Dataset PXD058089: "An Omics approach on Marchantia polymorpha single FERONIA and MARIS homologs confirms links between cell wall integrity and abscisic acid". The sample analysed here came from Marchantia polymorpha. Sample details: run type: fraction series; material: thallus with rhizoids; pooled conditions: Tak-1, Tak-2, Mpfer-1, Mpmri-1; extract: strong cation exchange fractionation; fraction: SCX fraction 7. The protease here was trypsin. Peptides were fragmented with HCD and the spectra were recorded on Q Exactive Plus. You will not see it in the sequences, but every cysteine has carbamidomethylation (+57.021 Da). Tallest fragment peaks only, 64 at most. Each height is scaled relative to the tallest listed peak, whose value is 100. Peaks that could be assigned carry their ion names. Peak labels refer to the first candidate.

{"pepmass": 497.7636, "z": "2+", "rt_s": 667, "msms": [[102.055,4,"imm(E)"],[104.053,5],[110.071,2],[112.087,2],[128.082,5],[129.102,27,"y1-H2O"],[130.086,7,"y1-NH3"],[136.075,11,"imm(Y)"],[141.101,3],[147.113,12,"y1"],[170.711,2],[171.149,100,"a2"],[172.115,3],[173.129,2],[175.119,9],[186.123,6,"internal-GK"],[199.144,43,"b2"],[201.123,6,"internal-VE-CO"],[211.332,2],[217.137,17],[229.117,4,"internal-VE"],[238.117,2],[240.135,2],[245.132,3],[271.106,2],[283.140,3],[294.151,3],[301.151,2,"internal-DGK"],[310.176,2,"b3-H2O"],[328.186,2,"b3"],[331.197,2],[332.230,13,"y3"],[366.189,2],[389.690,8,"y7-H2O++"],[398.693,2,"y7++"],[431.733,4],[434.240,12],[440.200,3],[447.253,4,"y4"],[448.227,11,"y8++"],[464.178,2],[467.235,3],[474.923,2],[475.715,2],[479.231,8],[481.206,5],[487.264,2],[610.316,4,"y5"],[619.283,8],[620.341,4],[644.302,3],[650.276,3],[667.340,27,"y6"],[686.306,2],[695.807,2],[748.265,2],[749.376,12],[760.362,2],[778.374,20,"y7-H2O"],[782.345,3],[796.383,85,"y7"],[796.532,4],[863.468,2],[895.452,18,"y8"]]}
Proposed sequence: VVEGYDGKK (prob. 99%)
Monoisotopic mass: 993.5131 Da; Precursor mass error: -0.5 ppm; Matched intensity: 72%; Bonds covered: 7 of 8; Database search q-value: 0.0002; Protein: Alpha-1,4 glucan phosphorylase (AXG93_4145s1050, A0A176WM91); Protein positions: 270-278; Taxon: Marchantia polymorpha; Order not fixed by the main ion series: G7-K8